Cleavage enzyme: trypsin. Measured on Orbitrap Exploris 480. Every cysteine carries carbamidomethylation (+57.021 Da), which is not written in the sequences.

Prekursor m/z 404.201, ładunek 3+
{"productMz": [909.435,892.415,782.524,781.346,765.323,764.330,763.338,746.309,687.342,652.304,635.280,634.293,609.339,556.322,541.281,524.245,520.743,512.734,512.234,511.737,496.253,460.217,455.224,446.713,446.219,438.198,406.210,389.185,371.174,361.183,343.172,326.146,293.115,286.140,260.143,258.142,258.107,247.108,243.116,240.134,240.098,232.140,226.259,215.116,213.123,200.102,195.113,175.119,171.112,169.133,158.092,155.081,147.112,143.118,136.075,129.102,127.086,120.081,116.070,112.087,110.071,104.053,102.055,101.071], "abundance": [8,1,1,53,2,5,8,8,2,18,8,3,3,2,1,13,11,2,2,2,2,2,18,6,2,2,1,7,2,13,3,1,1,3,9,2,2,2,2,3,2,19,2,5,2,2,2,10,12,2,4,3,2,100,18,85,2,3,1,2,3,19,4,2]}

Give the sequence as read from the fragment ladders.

A neutral mass of 1209.581 Da follows from the precursor at m/z 404.201 with charge 3+.

Reading the y ions from the C-terminus, with water plus a proton (19.018) as the start:
y1 175.119: +156.101 = R
y2 232.140: +57.021 = G
y3 361.183: +129.043 = E
y4 524.245: +163.062 = Y
y5 652.304: +128.059 = Q
y6 781.346: +129.042 = E
y7 909.435: +128.089 = K
Subtracting the last y ion from MH+: 301.15 = an unassigned stretch

b series, reading in from the N-terminus, initial value a proton (1.007):
b2 171.112: +170.105 = a gap that may be A + V, or G + L/I (this step gives no order)
b ion 687.342: +516.230 = an unassigned stretch

Between the cleavages of b 171.112 and y 909.435, by the precursor mass: 131.05 = M

These singly charged ions give only part of the sequence: <170.105>MKEQYEGR.

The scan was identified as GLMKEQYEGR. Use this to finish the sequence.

The gap of 170.105 is GL, calculated 170.106.
Its calculated mass is 1209.581 Da, and the precursor gives 1209.581.

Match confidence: 99%
Fragment assignments:
  101.071 imm Q
  102.055 imm E
  104.053 imm M
  112.087 imm R-NH3
  136.075 imm Y
  143.118 a2
  158.092 y1-NH3
  171.112 b2
  175.119 y1
  215.116 y2-NH3
  232.140 y2
  240.098 int(EQ-H2O)
  240.134 int(KE-H2O)
  258.107 int(EQ)
  258.142 int(KE)
  260.143 int(MK)
  293.115 int(YE)
  343.172 y3-H2O
  361.183 y3
  371.174 int(MKE-H2O)
  389.185 int(MKE)
  446.219 y7-H2O²⁺
  446.713 y7-NH3²⁺
  455.224 y7²⁺
  511.737 y8-H2O²⁺
  512.234 y8-NH3²⁺
  512.734 y8-NH3²⁺ iso1
  520.743 y8²⁺
  524.245 y4
  541.281 b5-H2O
  634.293 y5-H2O
  635.280 y5-NH3
  652.304 y5
  687.342 b6
  763.338 y6-H2O
  781.346 y6
  892.415 y7-NH3
  909.435 y7